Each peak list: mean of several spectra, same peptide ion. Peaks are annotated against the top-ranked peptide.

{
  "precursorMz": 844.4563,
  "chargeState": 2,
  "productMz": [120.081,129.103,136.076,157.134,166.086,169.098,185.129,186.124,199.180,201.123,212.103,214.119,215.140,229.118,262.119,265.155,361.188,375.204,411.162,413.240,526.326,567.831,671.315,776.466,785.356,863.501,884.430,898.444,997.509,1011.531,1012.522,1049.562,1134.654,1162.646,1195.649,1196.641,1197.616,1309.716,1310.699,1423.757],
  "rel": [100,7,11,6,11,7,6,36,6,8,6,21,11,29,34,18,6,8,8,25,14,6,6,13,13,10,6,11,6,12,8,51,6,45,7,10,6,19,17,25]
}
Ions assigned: 120.08: immonium F | 157.13: AL-CO internal | 166.09: y1 | 185.13: AL internal | 186.12: NV-CO internal | 201.12: a2 | 214.12: NV internal | 229.12: b2 | 262.12: FN internal | 265.16: y2 | 361.19: y3-H2O | 375.20: LFN internal | 411.16: HSGE internal | 413.24: b4 | 526.33: b5 | 776.47: b7 | 863.50: b8 | 1049.56: b10 | 1134.65: a11 | 1162.65: b11 | 1309.72: b12 | 1310.70: b12+i | 1423.76: b13
Proposed peptide: LDALLIHSGELFNVF
ID confidence: 0.99
Alternatives: n/a
Molecular formula: C80H122N18O22
Share of listed intensity explained: 79%
Backbone bonds with an ion: 10 of 14
Stretches of unproven order: L1-D2, A3-L4, I6-H7, G9-E10

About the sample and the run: In terms of species, the sample is from Escherichia coli. For these spectra the fragmentation method was HCD.